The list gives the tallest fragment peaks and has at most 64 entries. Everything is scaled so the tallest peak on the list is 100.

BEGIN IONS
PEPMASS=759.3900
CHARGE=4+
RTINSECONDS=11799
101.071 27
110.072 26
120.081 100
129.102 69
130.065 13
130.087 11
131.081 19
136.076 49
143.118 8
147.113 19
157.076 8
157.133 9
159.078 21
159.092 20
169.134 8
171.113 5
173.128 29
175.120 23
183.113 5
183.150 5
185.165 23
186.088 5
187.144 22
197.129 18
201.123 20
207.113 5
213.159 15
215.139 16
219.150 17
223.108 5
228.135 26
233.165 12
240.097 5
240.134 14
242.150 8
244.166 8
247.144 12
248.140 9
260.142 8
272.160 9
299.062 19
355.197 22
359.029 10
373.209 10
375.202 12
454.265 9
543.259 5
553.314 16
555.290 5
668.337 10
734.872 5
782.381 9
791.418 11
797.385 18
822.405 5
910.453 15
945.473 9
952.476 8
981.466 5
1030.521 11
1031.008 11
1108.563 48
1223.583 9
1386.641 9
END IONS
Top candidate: SALTVQFVQ[Deamidated]GIFVEKYDPTIEDSYRK
Confidence: 45%
Competing matches: SALTVQ[Deamidated]FVQGIFVEKYDPTIEDSYRK, probability 45%; SALTVQFVQGIFVEKYDPTIEDSYRK at M+1, probability 10%
Precursor neutral mass: 3033.531 Da
Peak annotations for the first candidate: 101.07 Imm-Q, 120.08 Imm-F, 129.10 y1-H2O, 130.09 y1-NH3, 131.08 a2, 136.08 Imm-Y, 143.12 int(GI-CO), 147.11 y1, 159.08 b2, 171.11 int(GI), 173.13 int(TV-CO), 183.11 int(TV-H2O), 187.14 int(LT-CO), 197.13 int(LT-H2O), 201.12 int(TV), 215.14 int(LT), 219.15 int(FV-CO), 228.14 int(VQ), 244.17 a3, 247.14 int(FV), 272.16 b3, 355.20 b4-H2O, 373.21 b4, 375.20 int(VQF), 454.27 b5-H2O, 553.31 y4, 668.34 y5, 797.39 y6, 822.41 y13^2+, 910.45 y7, 945.47 y15^2+, 1030.52 y17^2+, 1108.56 y9, 1223.58 y10, 1386.64 y11

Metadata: Taxonomy: Homo sapiens. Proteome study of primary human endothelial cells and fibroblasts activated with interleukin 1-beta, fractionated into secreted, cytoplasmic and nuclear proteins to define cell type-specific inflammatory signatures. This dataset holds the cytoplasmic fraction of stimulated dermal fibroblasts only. Conditions of this sample: material: primary fibroblasts; treatment: interleukin 1-beta; extract: cytoplasmic fraction; method: Q Exactive, data-dependent, label-free. Protease used: trypsin. Tandem mass spectra were obtained by HCD.